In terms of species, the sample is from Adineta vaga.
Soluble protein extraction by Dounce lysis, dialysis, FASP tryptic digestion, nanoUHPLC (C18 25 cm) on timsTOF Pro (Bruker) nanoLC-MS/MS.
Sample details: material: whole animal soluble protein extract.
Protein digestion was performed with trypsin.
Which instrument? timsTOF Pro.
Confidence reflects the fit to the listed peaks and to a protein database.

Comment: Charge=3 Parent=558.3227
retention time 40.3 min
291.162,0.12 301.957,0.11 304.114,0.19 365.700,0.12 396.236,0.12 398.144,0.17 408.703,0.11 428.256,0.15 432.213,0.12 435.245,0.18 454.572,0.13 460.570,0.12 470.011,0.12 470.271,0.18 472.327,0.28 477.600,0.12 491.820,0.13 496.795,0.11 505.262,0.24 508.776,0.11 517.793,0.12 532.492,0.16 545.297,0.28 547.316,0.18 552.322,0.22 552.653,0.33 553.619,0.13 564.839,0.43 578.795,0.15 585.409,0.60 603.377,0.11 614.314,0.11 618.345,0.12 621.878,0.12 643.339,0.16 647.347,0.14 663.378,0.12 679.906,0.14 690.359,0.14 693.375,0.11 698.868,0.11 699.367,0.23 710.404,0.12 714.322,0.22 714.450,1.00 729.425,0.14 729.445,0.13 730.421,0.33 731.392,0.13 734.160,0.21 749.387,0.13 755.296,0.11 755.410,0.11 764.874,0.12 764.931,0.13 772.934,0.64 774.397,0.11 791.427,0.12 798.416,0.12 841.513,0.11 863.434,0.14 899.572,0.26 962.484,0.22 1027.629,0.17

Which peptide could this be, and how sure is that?
KSTDLTQK(+57.02)ELALLR, 0.90

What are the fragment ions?
472.33 y4, 585.41 y5 +L, 714.45 y6 +E, 899.57 y7 +K(+57.02), 1027.63 y8 +Q, 564.84 y9++ +T, 729.43 y12++ +TDL, 772.93 y13++ +S, 432.21 b4, 545.30 b5 +L, 774.40 b7 +TQ, 693.38 b12++, 552.32 parent-H2O+++, 552.65 parent-NH3+++, 304.11 int. STD